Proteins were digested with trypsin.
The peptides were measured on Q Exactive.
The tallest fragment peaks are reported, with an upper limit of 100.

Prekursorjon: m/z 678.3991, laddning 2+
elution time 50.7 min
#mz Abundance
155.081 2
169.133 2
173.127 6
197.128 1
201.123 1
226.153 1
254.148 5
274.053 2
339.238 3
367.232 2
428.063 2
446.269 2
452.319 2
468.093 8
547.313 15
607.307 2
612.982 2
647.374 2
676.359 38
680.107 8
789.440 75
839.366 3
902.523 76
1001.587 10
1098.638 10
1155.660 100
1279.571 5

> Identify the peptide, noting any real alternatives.
TVGPVLLETTLGR, confident

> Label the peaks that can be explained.
446.27 y4
547.31 y5 +T
676.36 y6 +E
789.44 y7 +L
902.52 y8 +L
1001.59 y9 +V
1098.64 y10 +P
1155.66 y11 +G
201.12 b2 +TV
173.13 a2
155.08 GP internal
169.13 PV-CO internal
197.13 PV internal
254.15 VGP internal
367.23 GPVL internal

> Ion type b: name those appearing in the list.
b2.

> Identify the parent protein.
DNA-directed RNA polymerase subunit beta' (rpoC, A0AAI8ZKA0), residues 649 to 661.